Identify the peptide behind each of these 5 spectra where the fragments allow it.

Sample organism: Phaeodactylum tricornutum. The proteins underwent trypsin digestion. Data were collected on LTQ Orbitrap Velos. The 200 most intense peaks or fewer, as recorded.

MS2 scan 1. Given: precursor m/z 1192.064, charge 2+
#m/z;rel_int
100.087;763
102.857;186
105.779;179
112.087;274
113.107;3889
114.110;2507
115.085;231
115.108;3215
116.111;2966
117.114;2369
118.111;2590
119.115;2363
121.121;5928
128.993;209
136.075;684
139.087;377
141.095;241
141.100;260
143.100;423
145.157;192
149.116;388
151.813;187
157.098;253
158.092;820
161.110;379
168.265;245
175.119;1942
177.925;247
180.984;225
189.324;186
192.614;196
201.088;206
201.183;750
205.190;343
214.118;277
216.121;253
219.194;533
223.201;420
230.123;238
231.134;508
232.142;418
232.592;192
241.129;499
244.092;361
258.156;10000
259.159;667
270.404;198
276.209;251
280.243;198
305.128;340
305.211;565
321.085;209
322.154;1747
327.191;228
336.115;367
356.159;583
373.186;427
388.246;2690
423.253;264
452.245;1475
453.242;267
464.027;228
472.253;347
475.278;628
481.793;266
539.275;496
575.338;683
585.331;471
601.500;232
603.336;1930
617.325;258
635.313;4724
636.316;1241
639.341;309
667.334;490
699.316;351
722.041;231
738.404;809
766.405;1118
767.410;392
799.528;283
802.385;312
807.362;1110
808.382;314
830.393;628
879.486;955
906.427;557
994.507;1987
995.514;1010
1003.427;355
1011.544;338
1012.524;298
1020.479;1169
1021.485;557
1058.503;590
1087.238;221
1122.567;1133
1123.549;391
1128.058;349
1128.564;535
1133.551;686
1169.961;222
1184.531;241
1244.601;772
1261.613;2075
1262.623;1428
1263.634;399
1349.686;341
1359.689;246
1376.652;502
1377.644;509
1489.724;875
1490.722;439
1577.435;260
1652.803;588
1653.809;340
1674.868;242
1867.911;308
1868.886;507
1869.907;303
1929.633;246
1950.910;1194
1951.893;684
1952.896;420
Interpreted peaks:
175.119,y1+
322.154,y2+
699.316,y5+
452.245,b1+
539.275,b2+
667.334,b3+
830.393,b4+
1058.503,b6+
158.092,y1-NH3+
258.156,y2-CH4SO+
305.128,y2-NH3+
635.313,y5-CH4SO+
807.362,y7-CH4SO+
906.427,y8-CH4SO+
1133.551,y10-CH4SO+
1261.613,y11-CH4SO+
1489.724,y13-CH4SO+
475.278,b2-CH4SO+
603.336,b3-CH4SO+
879.486,b5-CH4SO+
994.507,b6-CH4SO+
1122.567,b7-CH4SO+
1349.686,b9-CH4SO+
639.341,a3+
112.087,imm(R-NH3)
136.075,imm(Y)
305.211,whole tag
113.107,reporter
114.110,reporter
115.108,reporter
116.111,reporter
117.114,reporter
118.111,reporter
119.115,reporter
121.121,reporter
259.159,y2-CH4SO+ isotope
636.316,y5-CH4SO+ isotope
995.514,b6-CH4SO+ isotope
1262.623,y11-CH4SO+ isotope
1263.634,y11-CH4SO+ 2nd isotope
1490.722,y13-CH4SO+ isotope
Candidate peptides: {"[+304.2054]-M[+15.9949]SQYLDQINVGDYVDM[+15.9949]R": "80%"}

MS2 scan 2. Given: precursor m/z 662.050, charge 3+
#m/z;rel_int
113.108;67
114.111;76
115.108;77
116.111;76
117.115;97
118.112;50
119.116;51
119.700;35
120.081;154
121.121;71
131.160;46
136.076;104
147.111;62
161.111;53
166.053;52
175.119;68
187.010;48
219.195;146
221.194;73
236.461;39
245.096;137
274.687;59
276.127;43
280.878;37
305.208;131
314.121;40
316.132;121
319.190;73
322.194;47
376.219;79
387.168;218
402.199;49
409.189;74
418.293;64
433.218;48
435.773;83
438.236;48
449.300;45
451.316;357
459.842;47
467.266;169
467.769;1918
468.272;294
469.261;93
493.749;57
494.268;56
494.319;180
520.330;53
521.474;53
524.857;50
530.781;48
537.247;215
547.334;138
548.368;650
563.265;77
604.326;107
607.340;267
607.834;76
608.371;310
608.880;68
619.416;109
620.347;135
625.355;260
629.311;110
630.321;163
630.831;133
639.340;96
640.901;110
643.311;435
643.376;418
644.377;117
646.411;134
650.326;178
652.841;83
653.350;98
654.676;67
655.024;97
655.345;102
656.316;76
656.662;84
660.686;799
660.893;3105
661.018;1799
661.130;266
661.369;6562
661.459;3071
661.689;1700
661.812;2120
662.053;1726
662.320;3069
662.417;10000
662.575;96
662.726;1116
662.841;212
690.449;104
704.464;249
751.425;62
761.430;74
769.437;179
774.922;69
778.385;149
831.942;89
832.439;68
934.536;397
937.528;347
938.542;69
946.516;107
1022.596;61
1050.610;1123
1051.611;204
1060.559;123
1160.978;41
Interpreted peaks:
451.316,y1+
548.368,y2+
274.687,y2++
690.449,y4+
934.536,y6+
467.769,y6++
769.437,b4+
937.528,b6+
1050.610,b7+
435.773,y6-CH4SO++
751.425,b4-H2O+
662.053,precursor+++
245.096,int PM[+15.9949]
316.132,int PM[+15.9949]A
387.168,int PM[+15.9949]AA
136.076,imm(Y)
113.108,reporter
114.111,reporter
115.108,reporter
116.111,reporter
117.115,reporter
118.112,reporter
119.116,reporter
121.121,reporter
468.272,y6++ isotope
1051.611,b7+ isotope
Candidate peptides: {"[+304.2054]-YVTTPAIPM[+15.9949]AAPK[+304.2054]": "90%"}
Elemental formula: C77[13C]14H150N20[15N]2O24S
Backbone bonds with an ion: 6 of 12
From protein: Uncharacterized protein (PTTT1_LOCUS39432, A0A8J9X589)
Taxon: Phaeodactylum tricornutum
Order not fixed by the main ion series: Y1-T4, P5-A6, P8-M9

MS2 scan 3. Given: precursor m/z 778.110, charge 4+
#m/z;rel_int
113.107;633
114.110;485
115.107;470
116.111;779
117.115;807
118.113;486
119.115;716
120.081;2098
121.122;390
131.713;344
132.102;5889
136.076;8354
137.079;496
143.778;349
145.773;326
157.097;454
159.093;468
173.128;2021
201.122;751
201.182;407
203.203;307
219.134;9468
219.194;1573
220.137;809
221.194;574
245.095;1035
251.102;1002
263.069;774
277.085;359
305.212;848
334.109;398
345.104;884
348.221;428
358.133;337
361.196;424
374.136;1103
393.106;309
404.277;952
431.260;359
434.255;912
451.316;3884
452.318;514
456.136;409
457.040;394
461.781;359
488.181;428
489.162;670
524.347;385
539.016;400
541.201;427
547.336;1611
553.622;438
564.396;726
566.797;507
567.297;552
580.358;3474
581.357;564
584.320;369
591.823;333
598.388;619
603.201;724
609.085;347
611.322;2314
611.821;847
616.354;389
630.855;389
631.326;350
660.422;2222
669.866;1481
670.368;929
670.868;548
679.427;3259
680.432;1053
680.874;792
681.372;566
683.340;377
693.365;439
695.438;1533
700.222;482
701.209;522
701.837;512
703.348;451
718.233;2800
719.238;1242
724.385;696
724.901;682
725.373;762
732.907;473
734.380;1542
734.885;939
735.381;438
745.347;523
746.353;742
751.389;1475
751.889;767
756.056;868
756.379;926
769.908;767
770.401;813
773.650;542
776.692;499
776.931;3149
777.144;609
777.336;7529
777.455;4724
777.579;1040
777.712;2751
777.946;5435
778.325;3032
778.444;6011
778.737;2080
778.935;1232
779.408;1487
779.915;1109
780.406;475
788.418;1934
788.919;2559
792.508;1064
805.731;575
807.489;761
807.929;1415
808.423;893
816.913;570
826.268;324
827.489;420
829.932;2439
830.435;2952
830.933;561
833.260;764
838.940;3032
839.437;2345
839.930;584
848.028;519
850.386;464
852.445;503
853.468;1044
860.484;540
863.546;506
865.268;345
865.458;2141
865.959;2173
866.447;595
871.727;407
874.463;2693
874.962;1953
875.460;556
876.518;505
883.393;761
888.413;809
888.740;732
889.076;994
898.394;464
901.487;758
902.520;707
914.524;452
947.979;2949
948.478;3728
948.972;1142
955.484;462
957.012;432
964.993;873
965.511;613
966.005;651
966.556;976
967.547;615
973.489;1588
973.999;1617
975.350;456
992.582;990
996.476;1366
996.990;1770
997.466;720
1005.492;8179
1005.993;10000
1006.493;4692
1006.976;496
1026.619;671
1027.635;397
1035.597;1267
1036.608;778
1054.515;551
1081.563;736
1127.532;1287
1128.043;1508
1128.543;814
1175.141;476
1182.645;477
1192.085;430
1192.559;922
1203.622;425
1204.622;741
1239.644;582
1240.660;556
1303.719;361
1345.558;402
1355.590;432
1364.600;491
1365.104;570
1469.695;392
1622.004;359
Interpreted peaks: no assignments
Candidate peptides: unidentified

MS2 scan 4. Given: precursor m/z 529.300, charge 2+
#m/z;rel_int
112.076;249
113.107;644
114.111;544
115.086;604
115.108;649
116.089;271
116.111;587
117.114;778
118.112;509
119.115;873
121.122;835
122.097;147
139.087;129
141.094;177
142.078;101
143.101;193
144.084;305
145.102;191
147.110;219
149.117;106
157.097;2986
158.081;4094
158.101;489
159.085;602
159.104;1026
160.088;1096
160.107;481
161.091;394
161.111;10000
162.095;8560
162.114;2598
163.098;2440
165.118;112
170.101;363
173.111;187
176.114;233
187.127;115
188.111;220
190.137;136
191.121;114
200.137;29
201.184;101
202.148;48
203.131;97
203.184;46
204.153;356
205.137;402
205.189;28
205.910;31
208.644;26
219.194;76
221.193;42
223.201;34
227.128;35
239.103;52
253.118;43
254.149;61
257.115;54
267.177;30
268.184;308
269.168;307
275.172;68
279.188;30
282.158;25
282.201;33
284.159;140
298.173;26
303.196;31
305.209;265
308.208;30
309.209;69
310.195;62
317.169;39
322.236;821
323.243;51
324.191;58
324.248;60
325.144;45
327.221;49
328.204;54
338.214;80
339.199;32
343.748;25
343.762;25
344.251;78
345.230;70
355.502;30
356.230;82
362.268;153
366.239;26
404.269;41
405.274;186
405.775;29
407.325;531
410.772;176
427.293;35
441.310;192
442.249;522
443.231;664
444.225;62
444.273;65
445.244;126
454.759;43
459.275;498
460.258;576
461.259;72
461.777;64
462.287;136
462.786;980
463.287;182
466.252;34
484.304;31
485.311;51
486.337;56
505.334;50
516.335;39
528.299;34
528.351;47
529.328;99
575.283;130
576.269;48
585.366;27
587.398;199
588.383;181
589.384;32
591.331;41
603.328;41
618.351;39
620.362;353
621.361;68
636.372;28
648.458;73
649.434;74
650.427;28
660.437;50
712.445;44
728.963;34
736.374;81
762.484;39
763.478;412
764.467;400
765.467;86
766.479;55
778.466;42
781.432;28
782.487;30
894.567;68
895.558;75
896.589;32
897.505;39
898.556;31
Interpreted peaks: no assignments
Candidate peptides: unidentified

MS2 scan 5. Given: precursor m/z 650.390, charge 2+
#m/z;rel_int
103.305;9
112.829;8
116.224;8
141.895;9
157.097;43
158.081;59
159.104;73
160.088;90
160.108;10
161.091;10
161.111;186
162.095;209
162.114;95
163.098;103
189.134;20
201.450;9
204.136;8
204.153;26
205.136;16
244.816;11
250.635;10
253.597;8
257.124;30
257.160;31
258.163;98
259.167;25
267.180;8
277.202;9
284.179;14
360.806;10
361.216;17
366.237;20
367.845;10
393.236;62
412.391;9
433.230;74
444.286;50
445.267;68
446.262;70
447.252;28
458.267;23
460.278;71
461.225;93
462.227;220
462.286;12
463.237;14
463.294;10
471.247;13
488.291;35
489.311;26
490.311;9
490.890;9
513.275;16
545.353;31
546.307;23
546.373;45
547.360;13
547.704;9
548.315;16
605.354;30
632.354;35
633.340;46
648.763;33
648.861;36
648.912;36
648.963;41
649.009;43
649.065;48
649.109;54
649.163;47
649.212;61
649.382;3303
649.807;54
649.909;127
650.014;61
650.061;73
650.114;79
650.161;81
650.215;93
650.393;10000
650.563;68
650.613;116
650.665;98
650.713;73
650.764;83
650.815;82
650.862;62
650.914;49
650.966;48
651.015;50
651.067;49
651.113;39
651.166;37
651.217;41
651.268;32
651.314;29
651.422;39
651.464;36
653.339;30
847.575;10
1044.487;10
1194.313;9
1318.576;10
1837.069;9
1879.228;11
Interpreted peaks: no assignments
Candidate peptides: unassigned